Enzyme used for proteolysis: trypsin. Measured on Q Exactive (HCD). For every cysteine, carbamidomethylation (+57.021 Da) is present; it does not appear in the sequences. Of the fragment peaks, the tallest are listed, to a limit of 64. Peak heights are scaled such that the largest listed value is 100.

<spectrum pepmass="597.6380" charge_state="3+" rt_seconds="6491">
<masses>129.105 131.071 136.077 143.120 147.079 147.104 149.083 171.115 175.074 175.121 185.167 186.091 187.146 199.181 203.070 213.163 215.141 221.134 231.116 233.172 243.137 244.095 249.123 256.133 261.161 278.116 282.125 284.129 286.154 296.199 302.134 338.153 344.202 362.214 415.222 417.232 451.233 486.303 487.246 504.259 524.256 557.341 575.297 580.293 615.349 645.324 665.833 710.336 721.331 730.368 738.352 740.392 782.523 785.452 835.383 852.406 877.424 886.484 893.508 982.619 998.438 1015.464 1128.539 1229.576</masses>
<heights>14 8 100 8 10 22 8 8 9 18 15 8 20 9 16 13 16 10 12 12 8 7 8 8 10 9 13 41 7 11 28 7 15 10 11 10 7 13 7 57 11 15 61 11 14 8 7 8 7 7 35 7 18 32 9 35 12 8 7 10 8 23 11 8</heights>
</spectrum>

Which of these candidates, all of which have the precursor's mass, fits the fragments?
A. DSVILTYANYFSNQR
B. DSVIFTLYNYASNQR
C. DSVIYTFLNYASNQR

Best fit: B
Counting the matched b and y ions gives 5 for A, 11 for B and 8 for C.

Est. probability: 0.99
Matched peaks: {"Y immonium": 136.077, "a2": 175.074, "y1": 175.121, "int. VI-CO": 185.167, "int. TL-CO": 187.146, "b2": 203.070, "int. VI": 213.163, "int. TL": 215.141, "int. FT-H2O": 231.116, "int. FT": 249.123, "int. IF": 261.161, "int. YN": 278.116, "b3-H2O": 284.129, "y2-NH3": 286.154, "b3": 302.134, "int. IFT-H2O": 344.202, "int. IFT": 362.214, "b4": 415.222, "y3": 417.232, "y4": 504.259, "y5": 575.297, "b6-H2O": 645.324, "y6-NH3": 721.331, "y6": 738.352, "y7-NH3": 835.383, "y7": 852.406, "y8-NH3": 998.438, "y8": 1015.464, "y9": 1128.539, "y10": 1229.576}